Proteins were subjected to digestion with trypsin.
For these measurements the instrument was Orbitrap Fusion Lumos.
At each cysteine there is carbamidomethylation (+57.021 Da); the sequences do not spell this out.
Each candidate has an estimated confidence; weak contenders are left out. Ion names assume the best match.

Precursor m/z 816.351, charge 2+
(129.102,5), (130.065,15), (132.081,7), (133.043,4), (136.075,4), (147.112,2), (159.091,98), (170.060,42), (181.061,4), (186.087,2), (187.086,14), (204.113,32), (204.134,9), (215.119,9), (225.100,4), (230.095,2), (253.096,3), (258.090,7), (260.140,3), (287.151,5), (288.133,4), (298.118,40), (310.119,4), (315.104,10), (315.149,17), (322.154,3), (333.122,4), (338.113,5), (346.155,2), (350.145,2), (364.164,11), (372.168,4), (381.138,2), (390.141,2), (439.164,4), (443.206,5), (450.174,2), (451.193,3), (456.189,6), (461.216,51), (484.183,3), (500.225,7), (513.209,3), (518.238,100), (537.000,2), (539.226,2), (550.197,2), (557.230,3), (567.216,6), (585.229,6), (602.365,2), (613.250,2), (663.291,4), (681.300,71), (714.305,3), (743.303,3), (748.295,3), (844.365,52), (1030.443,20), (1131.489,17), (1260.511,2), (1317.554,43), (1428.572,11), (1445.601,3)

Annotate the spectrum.
147.112 → y_1
204.134 → y_2
364.164 → y_3
461.216 → y_4
518.238 → y_5
681.300 → y_6
844.365 → y_7
1030.443 → y_8
1131.489 → y_9
1317.554 → y_11
1445.601 → y_12
372.168 → b_3
1428.572 → b_11
129.102 → y_1-H2O
346.155 → y_3-H2O
443.206 → y_4-H2O
714.305 → y_12-H2O^2
298.118 → b_2-NH3
484.183 → b_4-NH3
585.229 → b_5-NH3
287.151 → a_2
186.087 → int QG
230.095 → int PC-CO
258.090 → int PC
260.140 → int TW-CO
288.133 → int TW
451.193 → int TWY
513.209 → int WYY
133.043 → imm(C(cam))
136.075 → imm(Y)
159.091 → imm(W)

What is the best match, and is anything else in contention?
WQGETWYYGPCGK
Chance of being right: 99%
Next best: nothing close